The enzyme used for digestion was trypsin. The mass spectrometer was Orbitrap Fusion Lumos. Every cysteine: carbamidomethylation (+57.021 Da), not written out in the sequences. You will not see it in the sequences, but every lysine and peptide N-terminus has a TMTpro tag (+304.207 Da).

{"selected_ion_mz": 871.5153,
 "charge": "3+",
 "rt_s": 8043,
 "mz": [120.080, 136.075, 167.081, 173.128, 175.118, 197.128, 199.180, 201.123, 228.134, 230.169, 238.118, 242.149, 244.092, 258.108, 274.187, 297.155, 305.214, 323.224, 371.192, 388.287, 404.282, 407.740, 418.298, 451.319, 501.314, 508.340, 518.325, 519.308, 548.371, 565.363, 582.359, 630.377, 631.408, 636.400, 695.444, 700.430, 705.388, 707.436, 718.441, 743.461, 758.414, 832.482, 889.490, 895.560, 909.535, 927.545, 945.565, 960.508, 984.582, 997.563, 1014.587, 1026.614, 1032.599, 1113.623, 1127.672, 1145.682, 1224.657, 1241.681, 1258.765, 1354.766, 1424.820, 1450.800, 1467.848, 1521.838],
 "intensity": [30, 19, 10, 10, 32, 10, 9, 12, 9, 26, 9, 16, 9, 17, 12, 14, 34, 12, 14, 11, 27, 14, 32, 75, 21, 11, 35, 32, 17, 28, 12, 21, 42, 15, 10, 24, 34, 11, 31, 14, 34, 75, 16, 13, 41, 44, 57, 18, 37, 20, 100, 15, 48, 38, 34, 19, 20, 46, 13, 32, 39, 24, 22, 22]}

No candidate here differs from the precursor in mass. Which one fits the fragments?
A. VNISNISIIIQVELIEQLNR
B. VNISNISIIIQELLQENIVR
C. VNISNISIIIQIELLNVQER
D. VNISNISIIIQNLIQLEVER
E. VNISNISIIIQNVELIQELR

B, VNISNISIIIQELLQENIVR. Per candidate, the matched b and y ions number 14 for A, 18 for B, 15 for C, 14 for D and 14 for E.

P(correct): 99%
Peak labels: 173.128 is IS-CO internal, 175.118 is y1, 201.123 is IS internal, 228.134 is NI internal, 242.149 is IQ internal, 244.092 is EN internal, 258.108 is QE internal, 274.187 is y2, 305.214 is whole tag, 371.192 is IQE internal, 404.282 is b1, 501.314 is y4, 518.325 is b2, 631.408 is b3, 700.430 is b4-H2O, 718.441 is b4, 758.414 is y6, 832.482 is b5, 945.565 is b6, 984.582 is y8, 1014.587 is b7-H2O, 1032.599 is b7, 1113.623 is y9, 1127.672 is b8-H2O, 1145.682 is b8, 1224.657 is y10-NH3, 1241.681 is y10, 1258.765 is b9, 1354.766 is y11, 1467.848 is y12
Further peaks fit a co-eluting peptide: LPDLTTVISVDAPLPGTLLLDDIVAAGGK/4 at m/z 871.51, with 451.319 is y1, 508.340 is y2, 565.363 is y3, 630.377 is b3, 636.400 is y4, 707.436 is y5, 743.461 is b4